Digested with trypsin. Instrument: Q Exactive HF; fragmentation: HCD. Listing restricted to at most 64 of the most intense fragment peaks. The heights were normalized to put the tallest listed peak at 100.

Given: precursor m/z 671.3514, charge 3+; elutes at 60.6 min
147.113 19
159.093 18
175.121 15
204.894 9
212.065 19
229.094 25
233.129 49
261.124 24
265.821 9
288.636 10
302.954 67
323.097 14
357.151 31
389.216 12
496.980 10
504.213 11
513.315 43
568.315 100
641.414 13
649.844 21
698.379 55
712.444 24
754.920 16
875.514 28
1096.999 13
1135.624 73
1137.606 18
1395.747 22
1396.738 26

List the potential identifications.
NNQFLPYPYYAKPAAVR
Est. probability: 99%

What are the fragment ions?
568.315: y10^2
1135.624: y10
698.379: y12^2
233.129: int PY-28
513.315: y5
357.151: b3
875.514: y8
1396.738: y12 isotope
229.094: b2
712.444: y7
261.124: int PY
1395.747: y12
649.844: y11^2
212.065: b2-17
754.920: y13^2
175.121: y1
641.414: y6
389.216: int QFL
504.213: b4

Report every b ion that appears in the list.
b2, b3 and b4.

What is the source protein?
Kappa-casein (CSN3, P02668, Bos taurus), residues 73 to 89.

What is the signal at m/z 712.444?
m/z 712.444 is assigned as y7, that is, the last 7 residues (AKPAAVR), charge 1+.